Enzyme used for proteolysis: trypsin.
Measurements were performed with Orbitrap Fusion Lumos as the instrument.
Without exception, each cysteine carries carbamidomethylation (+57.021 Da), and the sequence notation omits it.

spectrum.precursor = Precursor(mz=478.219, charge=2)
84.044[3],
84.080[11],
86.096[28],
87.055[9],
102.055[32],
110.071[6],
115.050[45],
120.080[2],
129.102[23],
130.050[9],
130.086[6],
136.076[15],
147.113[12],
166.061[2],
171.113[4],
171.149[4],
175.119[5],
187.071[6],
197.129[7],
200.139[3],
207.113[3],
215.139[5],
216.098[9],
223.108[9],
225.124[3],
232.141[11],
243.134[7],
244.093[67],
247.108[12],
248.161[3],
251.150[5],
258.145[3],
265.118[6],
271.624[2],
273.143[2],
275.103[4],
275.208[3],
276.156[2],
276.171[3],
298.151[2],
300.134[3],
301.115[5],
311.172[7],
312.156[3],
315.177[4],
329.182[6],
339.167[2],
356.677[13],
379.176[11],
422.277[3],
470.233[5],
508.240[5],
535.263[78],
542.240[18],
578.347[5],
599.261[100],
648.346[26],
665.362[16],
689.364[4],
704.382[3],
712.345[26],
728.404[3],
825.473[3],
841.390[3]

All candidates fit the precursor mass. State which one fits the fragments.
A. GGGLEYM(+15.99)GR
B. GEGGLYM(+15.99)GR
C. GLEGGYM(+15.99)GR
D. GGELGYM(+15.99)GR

Candidate D. Matched fragment ions of the b and y series: 7 for A, 10 for B, 8 for C and 12 for D.

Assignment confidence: 99%
Marked peaks: 84.044 imm. E-H2O, 86.096 imm. L/I, 87.055 a2, 102.055 imm. E, 115.050 b2, 136.076 imm. Y, 171.113 int. LG, 175.119 y1, 187.071 int. GE, 215.139 int. EL-CO, 216.098 a3, 225.124 int. EL-H2O, 232.141 y2, 243.134 int. EL, 244.093 b3, 271.624 y4 2+, 300.134 y5 2+, 315.177 y3-CH4SO, 339.167 b4-H2O, 356.677 y6 2+, 379.176 y3, 535.263 y5-CH4SO, 542.240 y4, 599.261 y5, 648.346 y6-CH4SO, 712.345 y6, 841.390 y7